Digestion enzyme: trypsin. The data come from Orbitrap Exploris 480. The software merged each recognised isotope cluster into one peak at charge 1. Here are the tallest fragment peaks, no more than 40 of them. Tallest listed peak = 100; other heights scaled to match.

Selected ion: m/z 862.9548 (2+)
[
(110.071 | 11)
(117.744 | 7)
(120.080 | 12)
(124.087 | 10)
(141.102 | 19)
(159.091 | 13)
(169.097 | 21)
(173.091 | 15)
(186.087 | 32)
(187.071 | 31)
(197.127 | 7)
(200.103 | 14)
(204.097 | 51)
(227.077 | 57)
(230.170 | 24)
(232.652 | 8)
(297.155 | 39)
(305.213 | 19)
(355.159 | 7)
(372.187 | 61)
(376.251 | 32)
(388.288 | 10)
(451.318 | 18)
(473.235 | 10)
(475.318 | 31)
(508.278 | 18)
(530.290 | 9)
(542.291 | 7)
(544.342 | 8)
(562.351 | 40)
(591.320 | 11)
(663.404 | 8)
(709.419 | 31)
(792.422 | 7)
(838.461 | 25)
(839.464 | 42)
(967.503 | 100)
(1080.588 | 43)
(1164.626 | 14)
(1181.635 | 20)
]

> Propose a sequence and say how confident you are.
{"[TMTpro]-AVSFEELTATPAQG": 0.99}

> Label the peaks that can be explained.
120.080 is imm. F | 141.102 is PA-CO internal | 169.097 is PA internal | 173.091 is TA internal | 186.087 is y_2-H2O | 187.071 is y_2-NH3 | 200.103 is AQ internal | 204.097 is y_2 | 297.155 is PAQ internal | 305.213 is whole tag | 355.159 is y_4-NH3 | 372.187 is y_4 | 376.251 is b_1 | 473.235 is y_5 | 475.318 is b_2 | 544.342 is b_3-H2O | 562.351 is b_3 | 709.419 is b_4 | 838.461 is b_5 | 967.503 is b_6 | 1080.588 is b_7 | 1181.635 is b_8

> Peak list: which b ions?
b1, b2, b3, b4, b5, b6, b7 and b8.